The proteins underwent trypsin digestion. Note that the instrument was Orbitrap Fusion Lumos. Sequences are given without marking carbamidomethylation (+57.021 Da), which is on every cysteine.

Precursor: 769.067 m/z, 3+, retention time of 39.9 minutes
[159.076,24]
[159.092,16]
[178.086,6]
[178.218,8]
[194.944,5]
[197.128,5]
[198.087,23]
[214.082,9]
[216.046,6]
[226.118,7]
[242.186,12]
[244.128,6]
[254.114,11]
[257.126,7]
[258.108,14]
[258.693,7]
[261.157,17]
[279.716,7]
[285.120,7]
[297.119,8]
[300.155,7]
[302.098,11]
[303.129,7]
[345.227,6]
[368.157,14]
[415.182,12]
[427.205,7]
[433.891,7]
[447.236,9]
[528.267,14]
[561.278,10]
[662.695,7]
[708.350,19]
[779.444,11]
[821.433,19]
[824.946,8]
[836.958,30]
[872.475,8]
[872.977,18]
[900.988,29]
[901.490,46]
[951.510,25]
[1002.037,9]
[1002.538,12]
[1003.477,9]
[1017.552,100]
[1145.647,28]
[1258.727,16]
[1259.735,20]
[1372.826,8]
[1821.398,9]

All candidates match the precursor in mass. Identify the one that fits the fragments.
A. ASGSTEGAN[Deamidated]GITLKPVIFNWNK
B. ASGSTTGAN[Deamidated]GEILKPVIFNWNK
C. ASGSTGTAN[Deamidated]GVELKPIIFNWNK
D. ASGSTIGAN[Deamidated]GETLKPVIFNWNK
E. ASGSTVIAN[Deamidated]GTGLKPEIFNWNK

B. The matched b and y ions number 12 for A, 16 for B, 12 for C, 12 for D and 9 for E.

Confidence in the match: high, 98%
Explained peaks: y8 at 1017.552, y16^2+ isotope at 901.490, y14^2+ at 836.958, y16^2+ at 900.988, y9 at 1145.647, y17^2+ at 951.510, b2 at 159.076, b3-H2O at 198.087, y10 isotope at 1259.735, y5 at 708.350, y6 at 821.433, y2 at 261.157, y10 at 1258.727, imm. W at 159.092, internal-N[Deamidated]GEI at 415.182, y18^2+ isotope at 1002.538, internal-LK at 242.186, internal-N[Deamidated]GE at 302.098, y13^2+ at 779.444, y4 at 561.278, y3 at 447.236, y18^2+ at 1002.037, y15^2+ at 872.475, internal-GEI at 300.155, b4-H2O at 285.120, b4 at 303.129, y2-NH3 at 244.128, internal-PV at 197.128